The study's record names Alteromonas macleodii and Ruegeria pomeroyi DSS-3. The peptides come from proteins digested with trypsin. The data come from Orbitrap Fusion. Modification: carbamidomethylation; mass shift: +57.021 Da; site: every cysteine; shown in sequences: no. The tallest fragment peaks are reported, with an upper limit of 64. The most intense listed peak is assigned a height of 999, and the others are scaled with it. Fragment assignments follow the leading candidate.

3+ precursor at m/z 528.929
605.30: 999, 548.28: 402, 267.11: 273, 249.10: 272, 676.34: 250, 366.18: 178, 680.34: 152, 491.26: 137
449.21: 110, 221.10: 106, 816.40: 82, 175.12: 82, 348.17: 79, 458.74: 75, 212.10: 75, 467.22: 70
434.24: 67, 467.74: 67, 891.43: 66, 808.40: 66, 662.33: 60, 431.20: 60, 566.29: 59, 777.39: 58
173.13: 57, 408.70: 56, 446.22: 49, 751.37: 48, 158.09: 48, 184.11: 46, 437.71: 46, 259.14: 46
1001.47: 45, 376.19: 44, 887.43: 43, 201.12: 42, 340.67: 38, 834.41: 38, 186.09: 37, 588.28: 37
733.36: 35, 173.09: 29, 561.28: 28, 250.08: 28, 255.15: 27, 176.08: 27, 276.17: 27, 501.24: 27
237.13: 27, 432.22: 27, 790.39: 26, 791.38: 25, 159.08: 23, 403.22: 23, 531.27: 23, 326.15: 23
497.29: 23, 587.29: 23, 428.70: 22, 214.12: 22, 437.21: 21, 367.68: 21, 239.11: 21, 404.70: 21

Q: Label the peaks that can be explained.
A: y1-NH3 at 158.09; int(GT) at 159.08; int(TA) at 173.09; int(VT-CO) at 173.13; y1 at 175.12; int(NA) at 186.09; int(VT) at 201.12; int(VN) at 214.12; a2 at 239.11; b2-H2O at 249.10; y2-NH3 at 259.14; b2 at 267.11; y2 at 276.17; b6^2 at 340.67; b3-H2O at 348.17; b3 at 366.18; b7-NH3^2 at 367.68; b7^2 at 376.19; b8^2 at 404.70; y10-H2O^2 at 408.70; y4 at 434.24; b9-H2O^2 at 446.22; b4-H2O at 449.21; b4 at 467.22; y5 at 491.26; y12-H2O^2 at 501.24; y6 at 548.28; b5 at 566.29; y7-H2O at 587.29; y7-NH3 at 588.28; y7 at 605.30; b6-H2O at 662.33; y8 at 676.34; b6 at 680.34; b7-H2O at 733.36; b7 at 751.37; y9 at 777.39; b8-H2O at 790.39; b8 at 808.40; y10-H2O at 816.40; y10 at 834.41; y11-H2O at 887.43; b9-H2O at 891.43; y12-H2O at 1001.47

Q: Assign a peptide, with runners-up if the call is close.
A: EHVTVNAGTAGGGGTTR
Assignment confidence: 0.99

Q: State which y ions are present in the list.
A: y1, y2, y4, y5, y6, y7, y8, y9 and y10.

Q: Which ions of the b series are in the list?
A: b2, b3, b4, b5, b6, b7 and b8.

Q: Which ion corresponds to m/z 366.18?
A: m/z 366.18 is assigned as b3, that is, the first 3 residues (EHV), charge 1+.

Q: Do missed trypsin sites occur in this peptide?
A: Count: 0.